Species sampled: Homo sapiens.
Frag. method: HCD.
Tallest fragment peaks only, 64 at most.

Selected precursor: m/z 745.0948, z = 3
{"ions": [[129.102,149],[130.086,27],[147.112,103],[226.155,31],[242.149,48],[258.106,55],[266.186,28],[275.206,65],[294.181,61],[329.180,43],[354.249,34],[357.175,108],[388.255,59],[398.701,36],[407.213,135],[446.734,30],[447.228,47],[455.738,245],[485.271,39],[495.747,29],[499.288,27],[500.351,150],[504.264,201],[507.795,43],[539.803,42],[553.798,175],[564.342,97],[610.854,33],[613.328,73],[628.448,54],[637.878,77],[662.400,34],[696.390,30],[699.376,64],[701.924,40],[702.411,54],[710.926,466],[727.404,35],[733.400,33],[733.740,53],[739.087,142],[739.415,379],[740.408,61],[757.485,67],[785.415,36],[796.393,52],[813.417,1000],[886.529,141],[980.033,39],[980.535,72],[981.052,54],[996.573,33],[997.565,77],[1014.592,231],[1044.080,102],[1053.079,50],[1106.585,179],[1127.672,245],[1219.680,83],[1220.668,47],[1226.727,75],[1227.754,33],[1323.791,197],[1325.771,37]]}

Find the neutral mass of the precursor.
Subtract 1.00728 from the m/z and multiply the result by 3: 2232.263 Da.

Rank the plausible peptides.
LQREATNPPVIQEEKPKKK [0.99]

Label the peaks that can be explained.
[(129.102, "y1-H2O+"), (130.086, "y1-NH3+"), (147.112, "y1+"), (226.155, "internal KP"), (242.149, "b2+"), (258.106, "internal QE"), (275.206, "y2+"), (294.181, "internal PPV"), (354.249, "internal KPK"), (398.701, "b7-NH3++"), (407.213, "b7++"), (446.734, "b8-H2O++"), (447.228, "b8-NH3++"), (455.738, "b8++"), (495.747, "b9-NH3++"), (499.288, "y8-NH3++"), (500.351, "y4+"), (504.264, "b9++"), (507.795, "y8++"), (553.798, "b10++"), (564.342, "y9++"), (628.448, "y5+"), (662.400, "y11++"), (699.376, "b6+"), (701.924, "y12-H2O++"), (702.411, "y12-NH3++"), (710.926, "y12++"), (739.087, "p-H2O+++"), (739.415, "p-NH3+++"), (757.485, "y6+"), (796.393, "b7-NH3+"), (813.417, "b7+"), (886.529, "y7+"), (980.033, "b17++"), (980.535, "b17++ isotope"), (997.565, "y8-NH3+"), (1014.592, "y8+"), (1044.080, "b18++"), (1106.585, "b10+"), (1127.672, "y9+"), (1219.680, "b11+"), (1323.791, "y11+")]

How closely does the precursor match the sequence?
Theoretical m/z = 745.0936, thus error = +1.6 ppm.

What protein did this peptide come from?
Protein disulfide-isomerase A3 (PDIA3, P30101), residues 480 to 498.